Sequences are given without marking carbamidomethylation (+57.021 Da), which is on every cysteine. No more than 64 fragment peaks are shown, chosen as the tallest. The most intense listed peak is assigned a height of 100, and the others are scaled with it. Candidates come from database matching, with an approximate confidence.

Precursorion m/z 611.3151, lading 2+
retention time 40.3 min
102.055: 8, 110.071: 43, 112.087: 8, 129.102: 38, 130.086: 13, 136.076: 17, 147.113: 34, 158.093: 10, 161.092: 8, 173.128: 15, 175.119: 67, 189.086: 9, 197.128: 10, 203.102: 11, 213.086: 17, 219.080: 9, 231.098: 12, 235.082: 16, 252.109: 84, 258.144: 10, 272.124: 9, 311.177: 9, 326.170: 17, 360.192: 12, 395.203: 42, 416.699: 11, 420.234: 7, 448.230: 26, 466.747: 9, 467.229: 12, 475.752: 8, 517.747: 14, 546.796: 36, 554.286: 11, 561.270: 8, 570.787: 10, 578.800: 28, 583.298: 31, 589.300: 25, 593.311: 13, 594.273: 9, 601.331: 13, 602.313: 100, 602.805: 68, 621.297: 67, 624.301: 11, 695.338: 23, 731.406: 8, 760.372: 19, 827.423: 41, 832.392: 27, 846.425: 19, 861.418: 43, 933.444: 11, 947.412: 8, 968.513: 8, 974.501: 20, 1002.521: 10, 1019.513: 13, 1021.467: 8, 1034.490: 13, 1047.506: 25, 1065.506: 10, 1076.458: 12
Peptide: ETITRPEGYR
Conf.: 0.95
Runners-up: none
Elemental formula: C52H84N16O18; Calculated monoisotopic mass: 1220.6149 Da; Share of listed intensity explained: 48%; Measured neutral mass: 1220.616 Da
Annotated peaks: 102.055 [a1], 112.087 [imm R-NH3], 136.076 [imm Y], 158.093 [y1-NH3], 175.119 [y1], 203.102 [a2], 213.086 [b2-H2O], 231.098 [b2], 326.170 [b3-H2O], 395.203 [y3], 546.796 [y9²⁺], 601.331 [b5], 602.313 [precursor-H2O²⁺], 602.805 [precursor-NH3²⁺], 621.297 [y5], 760.372 [y6-NH3], 827.423 [b7], 861.418 [y7-NH3], 974.501 [y8-NH3], 1019.513 [a9], 1047.506 [b9]

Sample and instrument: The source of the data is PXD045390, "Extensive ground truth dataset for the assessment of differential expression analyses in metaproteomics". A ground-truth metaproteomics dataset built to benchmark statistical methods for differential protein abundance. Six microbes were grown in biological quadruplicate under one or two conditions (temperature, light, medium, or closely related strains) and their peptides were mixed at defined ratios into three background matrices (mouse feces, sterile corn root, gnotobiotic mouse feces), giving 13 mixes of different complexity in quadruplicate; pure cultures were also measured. For digestion, trypsin was used. The peptide ions were fragmented by HCD; the mass spectrometer was Orbitrap Exploris 480.